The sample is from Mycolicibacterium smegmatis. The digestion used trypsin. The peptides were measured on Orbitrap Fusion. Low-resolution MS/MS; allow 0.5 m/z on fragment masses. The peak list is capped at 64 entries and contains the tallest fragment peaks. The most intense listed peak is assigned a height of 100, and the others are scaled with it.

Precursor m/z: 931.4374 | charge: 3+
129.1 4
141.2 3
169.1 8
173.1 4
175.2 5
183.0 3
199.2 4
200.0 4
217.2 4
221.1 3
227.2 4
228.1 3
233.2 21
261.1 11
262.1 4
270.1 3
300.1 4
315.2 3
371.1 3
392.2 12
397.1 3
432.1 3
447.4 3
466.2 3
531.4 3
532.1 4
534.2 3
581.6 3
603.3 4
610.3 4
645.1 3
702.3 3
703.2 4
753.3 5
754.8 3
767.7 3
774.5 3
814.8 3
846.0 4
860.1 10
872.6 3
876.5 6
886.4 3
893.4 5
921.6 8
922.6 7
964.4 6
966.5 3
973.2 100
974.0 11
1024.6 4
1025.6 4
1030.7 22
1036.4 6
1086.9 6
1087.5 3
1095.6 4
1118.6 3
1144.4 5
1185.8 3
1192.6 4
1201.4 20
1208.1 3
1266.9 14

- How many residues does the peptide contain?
  The peptide is 25 residues long.

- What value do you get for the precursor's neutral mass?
  It is 2791.290 Da, since (m/z − 1.00728) × 3 gives that value.

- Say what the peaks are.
  y1: 175.2
y6: 610.3
y9: 921.6
y16^2: 860.1
y18^2: 973.2
y19^2: 1030.7
y22^2: 1201.4
y23^2: 1266.9
b2: 261.1
b3: 392.2
y3-H2O: 315.2
b5-NH3: 603.3
a2: 233.2

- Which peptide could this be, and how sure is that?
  {"M(ox)LMNNLDPENAERPDDLVVYGGTGR": "95%", "MLM(ox)NNLDPENAERPDDLVVYGGTGR": "5%"}

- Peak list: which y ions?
  y1, y6, y9, y16, y18, y19, y22 and y23.

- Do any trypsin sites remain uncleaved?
  None.

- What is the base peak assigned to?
  The identity of the m/z 973.2 peak is y18^2: the last 18 residues (PENAERPDDLVVYGGTGR), charge 2+.